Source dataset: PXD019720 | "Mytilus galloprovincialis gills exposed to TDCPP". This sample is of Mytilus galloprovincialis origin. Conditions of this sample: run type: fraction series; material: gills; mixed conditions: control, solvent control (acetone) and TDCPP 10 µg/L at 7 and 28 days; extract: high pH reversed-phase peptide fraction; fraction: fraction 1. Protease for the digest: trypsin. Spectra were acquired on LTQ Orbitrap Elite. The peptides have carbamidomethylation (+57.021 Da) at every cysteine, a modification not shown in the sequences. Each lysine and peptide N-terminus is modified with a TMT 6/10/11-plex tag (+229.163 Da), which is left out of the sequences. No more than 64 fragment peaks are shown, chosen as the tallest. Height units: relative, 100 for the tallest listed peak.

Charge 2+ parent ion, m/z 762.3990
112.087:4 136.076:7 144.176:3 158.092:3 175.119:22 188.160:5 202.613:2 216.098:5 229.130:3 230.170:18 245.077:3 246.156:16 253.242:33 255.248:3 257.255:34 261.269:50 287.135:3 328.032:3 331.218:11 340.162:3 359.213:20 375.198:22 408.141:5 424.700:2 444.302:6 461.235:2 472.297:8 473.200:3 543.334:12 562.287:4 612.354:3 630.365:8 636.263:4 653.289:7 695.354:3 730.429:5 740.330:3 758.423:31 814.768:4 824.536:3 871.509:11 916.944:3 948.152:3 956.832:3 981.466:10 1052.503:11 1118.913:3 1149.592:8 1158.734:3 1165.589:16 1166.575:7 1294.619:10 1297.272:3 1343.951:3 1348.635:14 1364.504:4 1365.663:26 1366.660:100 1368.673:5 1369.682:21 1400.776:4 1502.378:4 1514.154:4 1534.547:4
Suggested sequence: ELASQIYDEAR
Assignment confidence: very high
PTMs: only the fixed ones
Elemental formula: C63[13C]4H107N16[15N]O23
Monoisotopic mass: 1522.7830 Da
Mass error: +0.3 ppm
Share of listed intensity explained: 41%
Backbone bonds with an ion: 9 of 10
Protein: RNA helicase (MGAL_10B055358, A0A8B6C6W9)
Fragment annotation: 175.119 = y1; 246.156 = y2; 375.198 = y3; 653.289 = y5; 981.466 = y8; 1052.503 = y9; 1165.589 = y10; 359.213 = b1; 472.297 = b2; 543.334 = b3; 630.365 = b4; 758.423 = b5; 871.509 = b6; 1149.592 = b8; 158.092 = y1-NH3; 229.130 = y2-NH3; 473.200 = y4-NH3; 636.263 = y5-NH3; 612.354 = b4-H2O; 331.218 = a1; 444.302 = a2; 730.429 = a5; 287.135 = internal ASQ; 408.141 = internal YDE; 112.087 = immonium R-NH3; 136.076 = immonium Y; 230.170 = tag ion